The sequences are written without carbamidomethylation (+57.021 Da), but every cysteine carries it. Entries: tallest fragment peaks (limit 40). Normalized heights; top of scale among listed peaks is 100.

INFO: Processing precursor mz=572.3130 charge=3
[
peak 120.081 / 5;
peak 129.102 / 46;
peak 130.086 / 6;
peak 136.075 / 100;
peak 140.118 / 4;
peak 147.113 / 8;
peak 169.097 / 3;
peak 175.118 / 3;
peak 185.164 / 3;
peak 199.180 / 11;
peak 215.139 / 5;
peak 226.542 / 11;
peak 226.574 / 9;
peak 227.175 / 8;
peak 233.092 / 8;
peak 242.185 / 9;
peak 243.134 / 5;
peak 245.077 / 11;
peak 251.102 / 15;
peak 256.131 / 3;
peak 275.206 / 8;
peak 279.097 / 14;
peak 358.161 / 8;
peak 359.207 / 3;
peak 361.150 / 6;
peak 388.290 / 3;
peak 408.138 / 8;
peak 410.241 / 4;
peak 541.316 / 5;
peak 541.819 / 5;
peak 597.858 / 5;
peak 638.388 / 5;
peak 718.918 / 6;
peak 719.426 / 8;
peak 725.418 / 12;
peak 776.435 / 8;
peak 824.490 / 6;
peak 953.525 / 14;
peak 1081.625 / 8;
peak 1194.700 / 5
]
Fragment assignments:
129.102  y(1)-H2O
130.086  y(1)-NH3
136.075  Imm-Y
147.113  y(1)
199.180  internal II-CO
215.139  internal EI-CO
227.175  internal II
242.185  internal IK
243.134  internal EI
245.077  internal DE
251.102  a(2)
275.206  y(2)
279.097  b(2)
358.161  internal DEI
388.290  y(3)
408.138  b(3)
541.316  y(9)^2
541.819  y(9)^2+i
597.858  y(10)^2
638.388  y(5)
718.918  y(12)^2
719.426  y(12)^2+i
725.418  y(6)
776.435  y(13)^2
824.490  y(7)
953.525  y(8)
1081.625  y(9)
1194.700  y(10)
Best candidate: YDEIIKEVSSYLKK
Confidence in the match: confident
Lower-ranked matches: none close
Formula: C79H127N17O25 | Error: -1.0 ppm | Explained intensity: 84% | Cleavages seen: 12 of 13 | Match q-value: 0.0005 | Residues the ladder does not order: S10-Y11

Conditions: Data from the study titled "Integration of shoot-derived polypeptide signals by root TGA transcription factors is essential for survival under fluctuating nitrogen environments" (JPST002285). The sample analysed here came from Arabidopsis thaliana. The proteins underwent trypsin digestion. MS/MS on Orbitrap Exploris 480, fragmentation by HCD.